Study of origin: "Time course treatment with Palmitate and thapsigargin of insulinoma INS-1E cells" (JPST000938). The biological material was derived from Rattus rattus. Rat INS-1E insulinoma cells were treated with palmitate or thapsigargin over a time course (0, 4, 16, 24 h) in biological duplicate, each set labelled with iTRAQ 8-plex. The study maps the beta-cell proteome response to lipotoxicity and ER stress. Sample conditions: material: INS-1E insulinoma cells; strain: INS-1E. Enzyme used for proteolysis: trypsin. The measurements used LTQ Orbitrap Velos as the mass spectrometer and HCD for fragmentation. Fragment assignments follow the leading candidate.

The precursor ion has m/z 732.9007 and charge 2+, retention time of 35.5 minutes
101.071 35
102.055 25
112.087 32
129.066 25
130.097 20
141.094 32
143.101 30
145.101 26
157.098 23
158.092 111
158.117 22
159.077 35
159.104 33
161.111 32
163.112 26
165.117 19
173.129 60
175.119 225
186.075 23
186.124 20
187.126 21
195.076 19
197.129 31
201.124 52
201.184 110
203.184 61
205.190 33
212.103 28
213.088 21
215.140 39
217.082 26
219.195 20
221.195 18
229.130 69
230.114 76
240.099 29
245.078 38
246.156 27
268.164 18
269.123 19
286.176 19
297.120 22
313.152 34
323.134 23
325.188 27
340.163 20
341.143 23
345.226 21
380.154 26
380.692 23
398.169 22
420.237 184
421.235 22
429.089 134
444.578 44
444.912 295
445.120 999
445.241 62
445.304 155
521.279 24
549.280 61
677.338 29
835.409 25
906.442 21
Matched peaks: y1 +R 175.12 | y2 +A 246.16 | y3 +V 345.23 | b1 +(+304.21)-D 420.24 | b2 +E 549.28 | b3 +Q 677.34 | b5 +TG 835.41 | b6 +A 906.44 | y1-17 158.09 | y2-17 229.13 | a2 521.28 | internal TGA-18 212.10 | internal TGA 230.11 | internal AIT-18 268.16 | internal AIT 286.18 | imm. Q 101.07 | imm. E 102.06 | imm. R-17 112.09 | b1 isotope 421.24
Sequence: (+304.21)-DEQTGAITVAR
Conf.: firm, 99%
Competing matches: none found
Precursor mass error: -1.2 ppm | Intensity explained: 27% | Source protein: MAGUK p55 subfamily member 7 (Mpp7, Q5U2Y3) | Location: 156-166 | Order not shown by the fragments: T4-G5, I7-T8